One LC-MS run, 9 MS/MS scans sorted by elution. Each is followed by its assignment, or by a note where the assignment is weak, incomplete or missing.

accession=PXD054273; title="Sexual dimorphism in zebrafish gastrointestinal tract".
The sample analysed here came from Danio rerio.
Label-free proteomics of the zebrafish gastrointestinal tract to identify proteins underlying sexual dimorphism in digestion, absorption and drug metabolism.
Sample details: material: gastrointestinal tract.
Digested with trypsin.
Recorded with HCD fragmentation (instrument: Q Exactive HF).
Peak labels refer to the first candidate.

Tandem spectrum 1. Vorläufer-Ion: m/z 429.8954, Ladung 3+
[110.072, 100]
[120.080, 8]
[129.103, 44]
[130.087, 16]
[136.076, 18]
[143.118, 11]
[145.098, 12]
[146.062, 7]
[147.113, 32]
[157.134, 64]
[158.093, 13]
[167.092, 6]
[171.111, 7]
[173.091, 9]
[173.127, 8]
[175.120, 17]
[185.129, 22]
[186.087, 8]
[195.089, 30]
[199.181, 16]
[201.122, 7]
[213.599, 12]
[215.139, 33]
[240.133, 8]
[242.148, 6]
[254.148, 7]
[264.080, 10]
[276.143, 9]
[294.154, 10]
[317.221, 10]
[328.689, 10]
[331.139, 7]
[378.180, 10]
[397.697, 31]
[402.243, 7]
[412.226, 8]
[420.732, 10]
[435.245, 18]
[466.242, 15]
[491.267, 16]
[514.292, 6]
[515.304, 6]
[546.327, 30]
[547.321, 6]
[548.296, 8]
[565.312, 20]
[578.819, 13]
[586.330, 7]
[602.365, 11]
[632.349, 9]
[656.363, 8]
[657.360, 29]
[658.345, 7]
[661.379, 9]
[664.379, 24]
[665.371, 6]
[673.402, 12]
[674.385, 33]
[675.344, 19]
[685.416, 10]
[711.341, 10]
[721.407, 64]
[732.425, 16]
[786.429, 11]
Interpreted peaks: {"y1": 147.113, "y7": 732.425, "y8^2+": 435.245, "y11^2+": 578.819, "y1-H2O": 129.103, "y1-NH3": 130.087, "imm(H)": 110.072}
Rank 1: MSTVHAITATQK (strong, 95%)
Modifications: none | Mass error: -0.7 ppm | Specificity: one end was not made by the enzyme

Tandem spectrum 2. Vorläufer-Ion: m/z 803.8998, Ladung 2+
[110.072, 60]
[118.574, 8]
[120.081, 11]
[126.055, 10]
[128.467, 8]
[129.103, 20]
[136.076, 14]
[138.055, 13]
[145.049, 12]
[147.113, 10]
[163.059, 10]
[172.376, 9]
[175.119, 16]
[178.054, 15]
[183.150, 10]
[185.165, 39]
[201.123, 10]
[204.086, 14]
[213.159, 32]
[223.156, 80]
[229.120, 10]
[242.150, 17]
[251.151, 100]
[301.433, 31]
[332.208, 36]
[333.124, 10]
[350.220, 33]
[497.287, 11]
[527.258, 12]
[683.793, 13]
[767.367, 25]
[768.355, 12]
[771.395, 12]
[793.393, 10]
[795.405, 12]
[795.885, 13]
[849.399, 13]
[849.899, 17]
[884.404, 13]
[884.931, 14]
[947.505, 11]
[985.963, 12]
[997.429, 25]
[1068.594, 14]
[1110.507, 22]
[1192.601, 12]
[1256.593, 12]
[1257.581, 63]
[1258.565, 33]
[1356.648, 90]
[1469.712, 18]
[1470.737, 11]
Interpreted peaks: {"y1": 175.119, "y6": 767.367, "y8": 997.429, "y9": 1110.507, "y10": 1257.581, "y11": 1356.648, "b2": 251.151, "b3": 350.220, "b4": 497.287, "b3-H2O": 332.208, "a2": 223.156, "int. LV-CO": 185.165, "int. LD-CO": 201.123, "int. LV": 213.159, "int. LD": 229.120, "imm(H)": 110.072, "imm(F)": 120.081, "imm(Y)": 136.076}
Rank 1: HLVFLDDQEYATR (very strong, 99%)
Modifications: none | Mass error: +3.9 ppm | Specificity: one end was not made by the enzyme

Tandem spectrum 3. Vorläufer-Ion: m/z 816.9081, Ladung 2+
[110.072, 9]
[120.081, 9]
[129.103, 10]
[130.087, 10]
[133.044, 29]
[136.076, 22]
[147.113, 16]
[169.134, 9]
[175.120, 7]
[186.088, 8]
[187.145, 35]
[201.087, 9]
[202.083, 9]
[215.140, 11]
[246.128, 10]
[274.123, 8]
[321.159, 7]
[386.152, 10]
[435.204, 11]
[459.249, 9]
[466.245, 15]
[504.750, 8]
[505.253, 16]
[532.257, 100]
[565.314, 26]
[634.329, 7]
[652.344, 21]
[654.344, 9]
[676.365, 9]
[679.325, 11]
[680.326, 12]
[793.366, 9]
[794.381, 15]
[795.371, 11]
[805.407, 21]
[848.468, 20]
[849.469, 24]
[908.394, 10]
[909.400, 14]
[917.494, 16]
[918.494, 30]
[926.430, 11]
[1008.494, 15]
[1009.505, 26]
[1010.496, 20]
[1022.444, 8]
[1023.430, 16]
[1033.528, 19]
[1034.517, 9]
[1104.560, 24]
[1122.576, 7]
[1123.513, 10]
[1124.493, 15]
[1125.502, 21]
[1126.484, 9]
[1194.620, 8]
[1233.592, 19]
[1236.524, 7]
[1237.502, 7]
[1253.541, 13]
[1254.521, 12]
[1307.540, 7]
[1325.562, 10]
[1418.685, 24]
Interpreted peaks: {"y1": 175.120, "y6": 676.365, "y7": 805.407, "y8": 918.494, "y9": 1033.528, "y10": 1104.560, "y11": 1233.592, "y13": 1418.685, "b2": 215.140, "a2": 187.145}
Rank 1: TIGQEADIETLTGER (very strong, 99%)
Modifications: none | Mass error: +0.9 ppm | Specificity: one end was not made by the enzyme

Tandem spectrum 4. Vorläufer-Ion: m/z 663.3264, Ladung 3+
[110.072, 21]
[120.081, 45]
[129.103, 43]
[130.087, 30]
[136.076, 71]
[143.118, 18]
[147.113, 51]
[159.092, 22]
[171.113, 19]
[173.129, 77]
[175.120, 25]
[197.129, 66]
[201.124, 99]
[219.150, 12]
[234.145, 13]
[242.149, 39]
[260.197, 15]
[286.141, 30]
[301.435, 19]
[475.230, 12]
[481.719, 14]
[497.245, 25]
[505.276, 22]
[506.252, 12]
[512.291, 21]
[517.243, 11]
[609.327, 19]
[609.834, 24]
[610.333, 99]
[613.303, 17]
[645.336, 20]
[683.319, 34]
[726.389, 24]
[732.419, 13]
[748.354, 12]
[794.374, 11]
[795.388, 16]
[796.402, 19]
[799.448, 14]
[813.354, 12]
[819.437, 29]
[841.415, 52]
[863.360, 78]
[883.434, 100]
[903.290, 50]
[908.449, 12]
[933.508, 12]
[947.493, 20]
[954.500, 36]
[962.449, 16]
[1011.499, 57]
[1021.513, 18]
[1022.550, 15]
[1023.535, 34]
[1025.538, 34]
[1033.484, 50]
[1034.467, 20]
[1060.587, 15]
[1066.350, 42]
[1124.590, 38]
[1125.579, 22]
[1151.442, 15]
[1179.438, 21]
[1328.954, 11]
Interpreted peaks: {"y1": 175.120, "y4": 512.291, "y6": 726.389, "y7": 841.415, "y8": 954.500, "y9": 1025.538, "y10": 1124.590, "b5": 475.230, "b8": 863.360, "b9": 962.449, "b9^2+": 481.719, "b10": 1033.484, "b10^2+": 517.243, "y13-NH3^2+": 748.354, "int. DVA": 286.141, "imm(H)": 110.072, "imm(W)": 159.092}
Rank 1: RGSSSWSDVAIDDVSLHR via the M+1 peak (strong, 90%)
Modifications: none

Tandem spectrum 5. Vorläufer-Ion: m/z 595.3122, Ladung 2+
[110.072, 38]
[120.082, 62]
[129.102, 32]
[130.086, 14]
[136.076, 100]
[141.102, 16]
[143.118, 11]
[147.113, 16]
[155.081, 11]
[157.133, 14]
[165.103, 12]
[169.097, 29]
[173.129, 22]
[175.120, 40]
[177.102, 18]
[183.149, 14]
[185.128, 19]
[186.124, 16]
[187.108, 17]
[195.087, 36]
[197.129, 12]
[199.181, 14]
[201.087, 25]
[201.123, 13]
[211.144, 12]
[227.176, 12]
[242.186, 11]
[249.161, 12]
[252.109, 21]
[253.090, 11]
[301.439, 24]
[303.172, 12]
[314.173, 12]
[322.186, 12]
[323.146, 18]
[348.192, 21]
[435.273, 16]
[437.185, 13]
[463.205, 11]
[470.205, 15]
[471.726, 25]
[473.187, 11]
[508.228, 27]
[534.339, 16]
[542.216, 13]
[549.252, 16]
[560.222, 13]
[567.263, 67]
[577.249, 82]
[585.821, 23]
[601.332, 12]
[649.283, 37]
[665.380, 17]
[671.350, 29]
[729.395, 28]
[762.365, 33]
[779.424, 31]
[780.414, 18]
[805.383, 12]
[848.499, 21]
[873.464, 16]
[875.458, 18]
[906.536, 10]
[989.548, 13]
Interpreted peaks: {"y1": 175.120, "y2": 303.172, "y3": 463.205, "y4": 649.283, "y5": 762.365, "y6": 875.458, "b2": 201.087, "b3": 314.173}
Rank 1: EALLIWC(+57.02)QR via the M+1 peak (strong, 90%)
Modifications: carbamidomethylation on C7

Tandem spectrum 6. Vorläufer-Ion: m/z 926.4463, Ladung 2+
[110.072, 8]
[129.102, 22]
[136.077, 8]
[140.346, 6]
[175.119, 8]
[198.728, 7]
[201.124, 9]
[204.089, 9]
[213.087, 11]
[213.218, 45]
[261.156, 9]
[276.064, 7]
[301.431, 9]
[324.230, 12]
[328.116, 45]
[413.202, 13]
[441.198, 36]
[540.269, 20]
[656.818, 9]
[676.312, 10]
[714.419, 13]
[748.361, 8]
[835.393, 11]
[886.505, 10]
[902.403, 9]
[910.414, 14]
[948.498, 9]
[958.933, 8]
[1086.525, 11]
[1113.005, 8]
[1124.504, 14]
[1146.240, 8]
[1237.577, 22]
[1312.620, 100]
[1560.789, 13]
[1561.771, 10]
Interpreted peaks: {"y1": 175.119, "y6": 714.419, "y9": 1086.525, "y11": 1312.620, "y11^2+": 656.818, "b2": 213.087, "b3": 328.116, "b4": 441.198, "b5": 540.269, "b7-H2O": 748.361, "a4": 413.202, "int. IPL": 324.230}
Rank 1: DPDIVPEC(+57.02)PDIPLTDR (strong, 90%)
Modifications: carbamidomethylation on C8 | Mass error: +3.2 ppm | Specificity: one end was not made by the enzyme

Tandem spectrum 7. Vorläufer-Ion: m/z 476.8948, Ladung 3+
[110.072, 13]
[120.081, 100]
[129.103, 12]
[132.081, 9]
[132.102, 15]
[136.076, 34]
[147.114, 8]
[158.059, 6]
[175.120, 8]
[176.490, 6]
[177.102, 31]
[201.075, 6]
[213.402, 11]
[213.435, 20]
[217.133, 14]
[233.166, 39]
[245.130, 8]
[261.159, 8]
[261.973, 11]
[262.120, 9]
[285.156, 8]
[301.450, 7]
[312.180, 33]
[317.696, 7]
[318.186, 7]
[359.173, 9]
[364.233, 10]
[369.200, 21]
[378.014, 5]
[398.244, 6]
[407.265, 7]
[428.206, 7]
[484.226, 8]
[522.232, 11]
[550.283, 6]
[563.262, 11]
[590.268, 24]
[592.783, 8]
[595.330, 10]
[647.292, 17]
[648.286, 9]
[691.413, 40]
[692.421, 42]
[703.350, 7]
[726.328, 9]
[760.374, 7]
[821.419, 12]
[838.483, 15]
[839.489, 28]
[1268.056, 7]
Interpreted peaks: {"y1": 175.120, "y2": 369.200, "y3": 484.226, "y4": 647.292, "y5": 760.374, "y8^2+": 592.783, "b2": 245.130, "a2": 217.133, "int. PFN": 359.173, "imm(H)": 110.072, "imm(F)": 120.081, "imm(Y)": 136.076}
Rank 1: FPFNYIYDH(+57.02)R (weak, 45%); alternatively FPFNYIYD(+57.02)HR (very weak, 30%); alternatively something else (very weak, 25%)

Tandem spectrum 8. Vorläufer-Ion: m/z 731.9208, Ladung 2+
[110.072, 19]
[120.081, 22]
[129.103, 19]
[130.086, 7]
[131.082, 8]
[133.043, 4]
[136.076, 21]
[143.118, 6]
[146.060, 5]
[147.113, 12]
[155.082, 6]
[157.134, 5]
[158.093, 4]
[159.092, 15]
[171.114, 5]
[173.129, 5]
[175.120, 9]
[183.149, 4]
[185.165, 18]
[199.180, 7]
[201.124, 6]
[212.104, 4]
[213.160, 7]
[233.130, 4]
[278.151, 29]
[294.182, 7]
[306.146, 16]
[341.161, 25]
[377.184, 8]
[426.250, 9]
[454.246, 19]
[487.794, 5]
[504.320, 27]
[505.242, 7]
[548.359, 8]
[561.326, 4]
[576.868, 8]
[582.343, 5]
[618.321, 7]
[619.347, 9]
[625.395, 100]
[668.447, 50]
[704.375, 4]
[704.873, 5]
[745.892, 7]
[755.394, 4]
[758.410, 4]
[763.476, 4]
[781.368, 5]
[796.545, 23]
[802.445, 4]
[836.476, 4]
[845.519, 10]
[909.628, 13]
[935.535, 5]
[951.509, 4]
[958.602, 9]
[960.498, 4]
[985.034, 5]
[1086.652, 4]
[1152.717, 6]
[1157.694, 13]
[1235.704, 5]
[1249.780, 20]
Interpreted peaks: {"y1": 147.113, "y2": 294.182, "y4": 504.320, "y5": 619.347, "y7": 845.519, "y8": 958.602, "y9": 1086.652, "y10": 1157.694, "b2": 306.146, "b3": 377.184, "b4": 505.242, "b5": 618.321, "y1-H2O": 129.103, "y1-NH3": 130.086, "a1": 131.082, "a2": 278.151, "imm(F)": 120.081}
Rank 1: (+57.02)-TFAQLILDPIFK (weak, 60%); alternatively something else (weak, 40%)

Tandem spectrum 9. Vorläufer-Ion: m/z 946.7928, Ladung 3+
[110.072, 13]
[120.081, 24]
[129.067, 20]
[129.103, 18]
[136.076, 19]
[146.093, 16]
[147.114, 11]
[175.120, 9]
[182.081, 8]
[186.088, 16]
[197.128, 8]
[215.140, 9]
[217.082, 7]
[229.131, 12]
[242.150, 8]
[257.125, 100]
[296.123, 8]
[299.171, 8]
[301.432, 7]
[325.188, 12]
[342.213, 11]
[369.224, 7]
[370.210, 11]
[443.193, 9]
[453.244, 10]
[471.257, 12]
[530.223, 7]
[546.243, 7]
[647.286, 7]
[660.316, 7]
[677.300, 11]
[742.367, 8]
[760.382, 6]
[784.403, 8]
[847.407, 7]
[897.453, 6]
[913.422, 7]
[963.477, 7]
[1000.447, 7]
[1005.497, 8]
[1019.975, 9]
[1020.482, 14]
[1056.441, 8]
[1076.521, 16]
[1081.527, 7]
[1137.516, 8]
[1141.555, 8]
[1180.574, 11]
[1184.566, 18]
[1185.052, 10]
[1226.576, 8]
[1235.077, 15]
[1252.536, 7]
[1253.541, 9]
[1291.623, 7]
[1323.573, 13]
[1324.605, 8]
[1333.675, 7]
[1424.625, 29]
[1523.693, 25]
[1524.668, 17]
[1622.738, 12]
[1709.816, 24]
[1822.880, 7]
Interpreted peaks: {"y1": 182.081, "y3": 296.123, "y4": 443.193, "y5": 530.223, "y6": 677.300, "y8": 913.422, "y9": 1000.447, "y10": 1137.516, "y11": 1252.536, "y12": 1323.573, "y13": 1424.625, "y14": 1523.693, "y15": 1622.738, "y16": 1709.816, "y17": 1822.880, "y19^2+": 1019.975, "y20^2+": 1076.521, "y22^2+": 1184.566, "y23^2+": 1235.077, "y24^2+": 1291.623, "b2": 129.067, "b3": 257.125, "b4": 370.210, "b5": 471.257, "b19^2+": 963.477, "b21^2+": 1081.527, "b5-H2O": 453.244, "a3": 229.131, "a4": 342.213, "int. GQ": 186.088, "int. LT-H2O": 197.128, "int. LT": 215.140, "int. SE": 217.082, "int. QL": 242.150, "int. GQL": 299.171, "imm(H)": 110.072, "imm(F)": 120.081, "imm(Y)": 136.076, "y19^2+ iso1": 1020.482, "y11 iso1": 1253.541}
Rank 1: AGQLTSELDTLSVVTADHSHVFSFGGY (very strong, 99%)
Modifications: none | Mass error: +2.0 ppm | Specificity: one end was not made by the enzyme